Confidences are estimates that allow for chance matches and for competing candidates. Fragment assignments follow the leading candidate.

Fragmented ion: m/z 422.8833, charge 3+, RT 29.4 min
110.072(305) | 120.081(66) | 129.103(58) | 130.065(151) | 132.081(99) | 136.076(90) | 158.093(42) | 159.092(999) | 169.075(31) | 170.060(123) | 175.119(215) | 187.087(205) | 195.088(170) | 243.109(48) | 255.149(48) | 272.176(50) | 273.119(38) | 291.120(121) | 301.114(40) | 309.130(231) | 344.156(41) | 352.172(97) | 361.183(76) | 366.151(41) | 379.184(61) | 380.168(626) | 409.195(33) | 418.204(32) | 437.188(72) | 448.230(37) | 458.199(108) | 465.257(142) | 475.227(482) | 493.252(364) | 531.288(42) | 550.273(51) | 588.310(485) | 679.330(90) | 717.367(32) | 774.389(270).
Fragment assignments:
ion	m/z
y1+ +R	175.119
y2+ +E(cam)	361.183
y3+ +N	475.227
y4+ +L	588.310
y5+ +W	774.389
b2+ +HG	195.088
b3+ +N	309.130
b4+ +A	380.168
b5+ +L	493.252
b6+ +W	679.330
y1-NH3+	158.093
y2-NH3+	344.156
y3-NH3+	458.199
y5-NH3++	379.184
b3-H2O+	291.120
a4+	352.172
a5+	465.257
int GNA	243.109
int NE(cam)-CO	273.119
int NE(cam)	301.114
immonium H	110.072
immonium W	159.092
Leading candidate: HGNALWLNE(cam)R, high, 90%
Precursor mass error: +1.2 ppm
Cleavages seen: 8 of 9
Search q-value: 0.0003
From protein: Propionyl-CoA carboxylase alpha chain, mitochondrial (PCCA, P05165)
Residues: 279-288
Protein's organism: Homo sapiens
Precursor neutral mass: 1265.628 Da

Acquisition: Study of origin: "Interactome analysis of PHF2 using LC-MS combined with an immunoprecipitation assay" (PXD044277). Sample origin: Homo sapiens. Conditions of this sample: strain: HepG2; material: cells; genotype: overexpression of Flag/SBP-tagged PHF2; extract: streptavidin affinity pull-down; treatment: bait: Flag/SBP-PHF2. Proteolysis: trypsin. MS2 spectra: HCD, acquired on Q Exactive.